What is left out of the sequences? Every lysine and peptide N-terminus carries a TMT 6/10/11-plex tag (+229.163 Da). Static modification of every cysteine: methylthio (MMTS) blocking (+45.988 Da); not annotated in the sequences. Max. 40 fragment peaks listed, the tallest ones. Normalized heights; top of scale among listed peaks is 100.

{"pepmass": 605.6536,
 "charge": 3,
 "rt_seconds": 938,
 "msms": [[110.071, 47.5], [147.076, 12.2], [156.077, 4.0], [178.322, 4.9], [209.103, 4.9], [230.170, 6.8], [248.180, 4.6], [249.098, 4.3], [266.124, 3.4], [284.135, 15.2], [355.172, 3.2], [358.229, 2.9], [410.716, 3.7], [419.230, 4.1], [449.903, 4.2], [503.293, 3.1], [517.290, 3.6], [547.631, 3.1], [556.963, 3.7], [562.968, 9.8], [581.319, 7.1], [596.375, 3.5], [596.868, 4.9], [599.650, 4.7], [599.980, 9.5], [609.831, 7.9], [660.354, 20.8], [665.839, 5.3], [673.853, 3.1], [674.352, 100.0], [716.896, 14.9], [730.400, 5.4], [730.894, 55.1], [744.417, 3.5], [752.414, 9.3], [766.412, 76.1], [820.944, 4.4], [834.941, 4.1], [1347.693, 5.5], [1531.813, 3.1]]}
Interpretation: QGHREPVQGEIAHQ
Reliability: 99%
Mods: only the fixed ones
Error: +0.2 ppm
Intensity explained: 78%
Bonds covered: 9 of 13
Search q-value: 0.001
Source protein: Histidine-rich calcium-binding protein (Hrc, Q9WVE4)
Protein positions: 495-508
Protein's organism: Mus musculus
Precursor neutral mass: 1813.939 Da
Termini: one end was not made by the enzyme
Residues whose order the peaks leave open: G2-E5, P6-V7
Ion assignments: imm H (110.07), y1 (147.08), AH internal (209.10), tag ion (230.17), y2-18 (266.12), y2 (284.14), y3 (355.17), b1 (358.23), b5-17^2 (410.72), b5^2 (419.23), b7^2 (517.29), b8^2 (581.32), precursor-18^3 (599.65), precursor-17^3 (599.98), b9^2 (609.83), b10-17^2 (665.84), b10^2 (674.35), b11^2 (730.89), b12^2 (766.41), b13^2 (834.94), b10 (1347.69), b12 (1531.81)

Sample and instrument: Sampled organism(s): Mus musculus. Sample details: strain: C57BL/6J; material: quadriceps muscle; extract: TiO2 phosphopeptide enrichment (acetyl-lysine flow-through); sex: female; mixed groups: young, aged, aged + Corylin, pooled reference. Digested with trypsin. The spectra were recorded on Orbitrap Fusion Lumos.